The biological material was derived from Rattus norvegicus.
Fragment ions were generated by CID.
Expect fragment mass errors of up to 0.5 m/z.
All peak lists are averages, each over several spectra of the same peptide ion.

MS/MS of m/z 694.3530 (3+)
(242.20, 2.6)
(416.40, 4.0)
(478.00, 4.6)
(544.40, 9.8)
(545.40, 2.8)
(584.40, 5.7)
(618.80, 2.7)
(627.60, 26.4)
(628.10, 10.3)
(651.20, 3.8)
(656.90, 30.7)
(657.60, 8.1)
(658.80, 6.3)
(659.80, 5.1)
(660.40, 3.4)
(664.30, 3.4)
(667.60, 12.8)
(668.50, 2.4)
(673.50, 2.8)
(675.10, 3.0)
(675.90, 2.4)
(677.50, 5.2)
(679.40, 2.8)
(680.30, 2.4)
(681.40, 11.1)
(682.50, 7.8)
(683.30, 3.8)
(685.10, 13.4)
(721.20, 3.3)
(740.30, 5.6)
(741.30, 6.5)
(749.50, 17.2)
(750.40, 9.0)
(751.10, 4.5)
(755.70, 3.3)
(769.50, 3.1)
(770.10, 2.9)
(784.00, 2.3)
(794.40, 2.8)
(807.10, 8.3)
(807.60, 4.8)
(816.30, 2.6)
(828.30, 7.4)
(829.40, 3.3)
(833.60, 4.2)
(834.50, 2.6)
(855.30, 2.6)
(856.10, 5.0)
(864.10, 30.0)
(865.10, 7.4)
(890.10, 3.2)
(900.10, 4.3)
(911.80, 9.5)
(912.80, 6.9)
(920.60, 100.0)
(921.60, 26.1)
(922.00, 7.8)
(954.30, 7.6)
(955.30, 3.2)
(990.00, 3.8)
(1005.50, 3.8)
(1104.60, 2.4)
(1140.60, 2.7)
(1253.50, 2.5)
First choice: IKLNDEDLGEC(cam)LHQIQR (confidence 99%)
Modifications: carbamidomethylation on C11 | Chemical formula: C87H145N27O30S | Monoisotopic mass: 2080.0371 Da | Cleavages seen: 13 of 16 | From protein: Cubilin (Cubn, O70244) | Position in protein: 68-84 | Taxon: Rattus norvegicus
Fragment assignments: b2 (242.20) | y3 (416.40) | y4 (544.40) | y4 iso1 (545.40) | b5 (584.40) | y10^2 (627.60) | y16^3 (656.90) | y5 (681.40) | y11^2 (685.10) | y12^2 (749.50) | b13^2 (769.50) | y6 (794.40) | y13^2 (807.10) | b7 (828.30) | b7 iso1 (829.40) | b14^2 (833.60) | y14^2 (864.10) | b15^2 (890.10) | y15-H2O^2 or y15-NH3^2 (911.80) | y15^2 (920.60) | y9 (1140.60)